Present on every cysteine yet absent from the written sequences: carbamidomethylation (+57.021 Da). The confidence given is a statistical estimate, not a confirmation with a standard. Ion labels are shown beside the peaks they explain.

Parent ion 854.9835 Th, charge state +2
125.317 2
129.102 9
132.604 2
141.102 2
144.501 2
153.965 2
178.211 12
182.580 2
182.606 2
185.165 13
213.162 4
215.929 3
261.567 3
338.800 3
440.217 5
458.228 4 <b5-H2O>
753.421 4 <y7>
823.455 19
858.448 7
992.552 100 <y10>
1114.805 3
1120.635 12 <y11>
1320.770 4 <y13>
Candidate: SSTISLKPAAPLAEAPR
How sure: fairly confident
Runners-up: none
Modifications: none | Formula: C75H129N21O24 | Monoisotopic mass: 1707.9519 Da | Explained intensity: 57% | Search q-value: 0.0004 | Organism: Trichoplusia ni | Neutral mass: 1707.952 Da

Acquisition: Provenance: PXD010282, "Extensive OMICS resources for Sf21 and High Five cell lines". Species in the dataset: Spodoptera frugiperda and Trichoplusia ni. The sample: strain: High Five; material: cells; extract: tryptic peptides, high pH reversed-phase prefractionated; method: MaxQuant Andromeda peak list, HCD FTMS. Proteolysis: trypsin. These are deconvoluted peaks, so an ion of higher charge, the precursor included, can appear at its 1+ m/z.